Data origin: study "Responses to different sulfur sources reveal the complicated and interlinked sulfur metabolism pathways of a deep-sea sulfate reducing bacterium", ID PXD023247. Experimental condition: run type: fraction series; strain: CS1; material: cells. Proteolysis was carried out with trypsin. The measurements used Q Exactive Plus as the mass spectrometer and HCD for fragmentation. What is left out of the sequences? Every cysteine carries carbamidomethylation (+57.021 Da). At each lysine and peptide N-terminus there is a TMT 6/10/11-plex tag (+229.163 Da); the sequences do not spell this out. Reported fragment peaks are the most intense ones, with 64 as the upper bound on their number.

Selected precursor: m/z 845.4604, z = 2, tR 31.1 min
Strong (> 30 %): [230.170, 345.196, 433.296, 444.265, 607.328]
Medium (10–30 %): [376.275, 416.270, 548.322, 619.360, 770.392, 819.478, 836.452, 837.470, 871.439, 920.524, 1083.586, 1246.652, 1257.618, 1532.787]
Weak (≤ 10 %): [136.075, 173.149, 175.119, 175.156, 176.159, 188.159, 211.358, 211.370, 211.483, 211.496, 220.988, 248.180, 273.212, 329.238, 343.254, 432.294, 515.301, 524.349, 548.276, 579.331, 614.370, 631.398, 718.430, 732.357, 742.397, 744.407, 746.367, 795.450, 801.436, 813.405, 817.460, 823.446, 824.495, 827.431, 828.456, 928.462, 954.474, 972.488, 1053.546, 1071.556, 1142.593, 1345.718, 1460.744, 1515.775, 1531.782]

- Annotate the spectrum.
  y1	376.275
y2	433.296
y3	548.322
y4	619.360
y5	718.430
y6	819.478
y7	920.524
y8	1083.586
y9	1246.652
y10	1345.718
b1	345.196
b2	444.265
b3	607.328
b4	770.392
b5	871.439
b6	972.488
b7	1071.556
b8	1142.593
b9	1257.618
b6-H2O	954.474
b7-H2O	1053.546
a2	416.270
a3	579.331
a4	742.397
precursor-H2O++	836.452
immonium Y	136.075
intact tag	230.170

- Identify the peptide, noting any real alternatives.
  #1 DVYYTTVADGK - firm, 99%

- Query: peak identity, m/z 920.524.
  m/z 920.524 is assigned as y7, that is, the last 7 residues (TTVADGK), charge 1+.